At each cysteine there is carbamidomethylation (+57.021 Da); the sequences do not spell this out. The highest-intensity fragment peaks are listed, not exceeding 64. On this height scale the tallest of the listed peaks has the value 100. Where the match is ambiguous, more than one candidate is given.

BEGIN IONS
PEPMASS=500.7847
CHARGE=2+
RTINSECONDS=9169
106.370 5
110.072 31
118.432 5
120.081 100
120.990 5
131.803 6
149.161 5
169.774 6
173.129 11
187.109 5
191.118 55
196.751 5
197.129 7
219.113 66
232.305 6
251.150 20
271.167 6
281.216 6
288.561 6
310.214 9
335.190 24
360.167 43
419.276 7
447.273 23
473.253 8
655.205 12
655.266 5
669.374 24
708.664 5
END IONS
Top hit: FALPVLHGF
P(correct): 98%
Modifications: none | Matched intensity: 79% | Bonds covered: 4 of 8 | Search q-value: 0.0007 | From protein: Phosphatidylinositol-3-phosphatase SAC1 (SACM1L, Q9NTJ5) | Residues: 185-193 | Organism: Homo sapiens | Observed mass: 999.555 Da | Specificity: one end was not made by the enzyme
Peak annotations:
110.072  imm. H
120.081  imm. F
191.118  a2
197.129  internal PV
219.113  b2
251.150  internal LH
310.214  internal LPV
335.190  y6²⁺
360.167  y3
447.273  internal PVLH
473.253  y4
669.374  y6

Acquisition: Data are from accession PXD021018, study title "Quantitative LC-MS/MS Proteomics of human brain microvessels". The origin of the sample is Homo sapiens. The sample: material: brain microvessels; extract: tryptic peptides (FASP). The proteins underwent trypsin digestion. Spectra were acquired by HCD fragmentation; the instrument was Q Exactive HF.